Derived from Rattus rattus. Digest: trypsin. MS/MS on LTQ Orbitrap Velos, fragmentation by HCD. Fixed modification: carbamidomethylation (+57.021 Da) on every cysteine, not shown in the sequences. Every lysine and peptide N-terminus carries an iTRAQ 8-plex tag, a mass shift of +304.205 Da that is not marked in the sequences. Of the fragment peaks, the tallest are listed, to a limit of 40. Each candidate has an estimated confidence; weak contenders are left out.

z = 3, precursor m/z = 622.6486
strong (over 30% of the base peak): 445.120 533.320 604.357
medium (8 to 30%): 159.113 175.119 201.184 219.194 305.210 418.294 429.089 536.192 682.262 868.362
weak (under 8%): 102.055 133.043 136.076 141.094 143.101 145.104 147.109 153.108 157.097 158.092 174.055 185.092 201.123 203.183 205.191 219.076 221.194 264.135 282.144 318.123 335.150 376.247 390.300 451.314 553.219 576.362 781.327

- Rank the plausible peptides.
  IDAPPSISVEW[Dioxidation]CR
Confidence: good, 90%

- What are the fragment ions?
  102.055 = imm. E | 133.043 = imm. C(cam) | 157.097 = internal-PS-CO | 158.092 = y(1)-NH3 | 175.119 = y(1) | 185.092 = internal-PS | 201.123 = internal-SI | 264.135 = internal-PPS-H2O | 282.144 = internal-PPS | 305.210 = cleaved tag | 318.123 = y(2)-NH3 | 335.150 = y(2) | 390.300 = a(1) | 418.294 = b(1) | 533.320 = b(2) | 536.192 = y(3)-NH3 | 553.219 = y(3) | 576.362 = a(3) | 604.357 = b(3) | 682.262 = y(4) | 781.327 = y(5) | 868.362 = y(6)

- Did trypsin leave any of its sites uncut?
  Missed sites: 0.

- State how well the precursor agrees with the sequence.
  The theoretical m/z is 622.6505, which gives an error of -3.0 ppm.

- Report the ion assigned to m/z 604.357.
  mz=604.357; ion=b(3); description=the first 3 residues (IDA), charge 1+